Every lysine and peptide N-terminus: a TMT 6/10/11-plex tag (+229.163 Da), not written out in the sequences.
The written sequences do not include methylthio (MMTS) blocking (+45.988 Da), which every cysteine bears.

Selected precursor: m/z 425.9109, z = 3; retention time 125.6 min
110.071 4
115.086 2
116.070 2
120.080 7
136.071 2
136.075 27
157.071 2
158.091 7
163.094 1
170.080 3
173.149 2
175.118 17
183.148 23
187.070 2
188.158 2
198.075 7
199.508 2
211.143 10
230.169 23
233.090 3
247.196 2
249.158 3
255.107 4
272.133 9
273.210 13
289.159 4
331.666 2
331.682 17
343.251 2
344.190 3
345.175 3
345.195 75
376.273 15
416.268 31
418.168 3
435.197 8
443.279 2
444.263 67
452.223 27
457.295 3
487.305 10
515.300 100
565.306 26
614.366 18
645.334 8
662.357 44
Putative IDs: {"DVLGM(+15.99)QVLR": "70%"}
Annotation: 175.118 y1, 662.357 y5, 331.682 y5++, 345.195 b1, 444.263 b2, 614.366 b4, 158.091 y1-NH3, 645.334 y5-NH3, 416.268 a2, 230.169 cleaved tag

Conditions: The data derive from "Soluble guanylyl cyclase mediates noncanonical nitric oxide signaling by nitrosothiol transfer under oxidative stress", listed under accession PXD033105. The study's record names Mus musculus and Rattus norvegicus. The proteins were cleaved with trypsin. Spectra were acquired on Q Exactive HF.